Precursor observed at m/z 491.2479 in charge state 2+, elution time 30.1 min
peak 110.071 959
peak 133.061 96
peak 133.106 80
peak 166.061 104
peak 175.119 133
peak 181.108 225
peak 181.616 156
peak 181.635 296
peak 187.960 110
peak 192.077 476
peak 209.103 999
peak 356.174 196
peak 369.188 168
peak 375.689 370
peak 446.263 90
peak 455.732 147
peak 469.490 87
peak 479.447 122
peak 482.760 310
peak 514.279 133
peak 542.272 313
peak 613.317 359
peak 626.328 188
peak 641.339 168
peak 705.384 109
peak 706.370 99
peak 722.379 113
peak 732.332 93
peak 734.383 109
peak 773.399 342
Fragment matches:
- 133.061: y1
- 369.188: y3
- 626.328: y6
- 773.399: y7
- 455.732: y8^2
- 209.103: b2
- 356.174: b3
- 613.317: b6
- 375.689: b7^2
- 181.108: a2
- 110.071: imm. H
Potential peptides:
  AHFSGLHVN (prob. 0.99)
Modifications: none | Elemental formula: C44H64N14O12 | Calculated mass: 980.4828 Da | Backbone bonds with an ion: 6 of 8 | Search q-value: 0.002 | Species: Arabidopsis thaliana

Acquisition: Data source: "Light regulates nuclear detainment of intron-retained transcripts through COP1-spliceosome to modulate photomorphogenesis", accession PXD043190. Organism(s): Arabidopsis thaliana. Experimental condition: genotype: DCS3 overexpression (HA tag); treatment: immunoprecipitation bait DCS3 (HA tag). Proteolysis: trypsin. Instrument and fragmentation method: Orbitrap Fusion, HCD.